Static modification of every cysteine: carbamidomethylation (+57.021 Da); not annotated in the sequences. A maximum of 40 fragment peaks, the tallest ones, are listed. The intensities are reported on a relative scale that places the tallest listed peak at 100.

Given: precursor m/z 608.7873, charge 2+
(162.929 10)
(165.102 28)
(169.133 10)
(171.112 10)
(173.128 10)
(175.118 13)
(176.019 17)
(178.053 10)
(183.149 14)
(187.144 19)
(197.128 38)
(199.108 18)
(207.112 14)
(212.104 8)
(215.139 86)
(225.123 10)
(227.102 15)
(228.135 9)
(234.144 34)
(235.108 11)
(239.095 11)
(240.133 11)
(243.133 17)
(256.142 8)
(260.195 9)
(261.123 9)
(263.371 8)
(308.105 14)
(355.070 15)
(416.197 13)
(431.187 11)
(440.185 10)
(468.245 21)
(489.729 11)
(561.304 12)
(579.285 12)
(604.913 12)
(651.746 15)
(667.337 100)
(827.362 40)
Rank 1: ELFCAQSFSK
Confidence: near certain
Alternative assignments: none
Precursor error: +0.5 ppm | Matched intensity: 48% | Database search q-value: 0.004 | Cleavage: one end was not made by the enzyme | Residues whose order the peaks leave open: E1-L2, A5-Q6, S7-F8, S9-K10
Fragment ions: 207.112 is SF-CO internal, 215.139 is a2, 225.123 is b2-H2O, 234.144 is y2, 235.108 is SF internal, 243.133 is b2, 308.105 is FC internal, 468.245 is y4, 579.285 is y5-NH3, 667.337 is y6, 827.362 is y7

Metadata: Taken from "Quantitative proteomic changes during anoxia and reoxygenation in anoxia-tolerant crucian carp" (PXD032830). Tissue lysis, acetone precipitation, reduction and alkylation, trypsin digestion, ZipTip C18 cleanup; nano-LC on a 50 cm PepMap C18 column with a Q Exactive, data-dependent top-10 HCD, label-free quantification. The sample: organism: Carassius carassius. Peptides were produced with trypsin as the protease. The instrument was Q Exactive.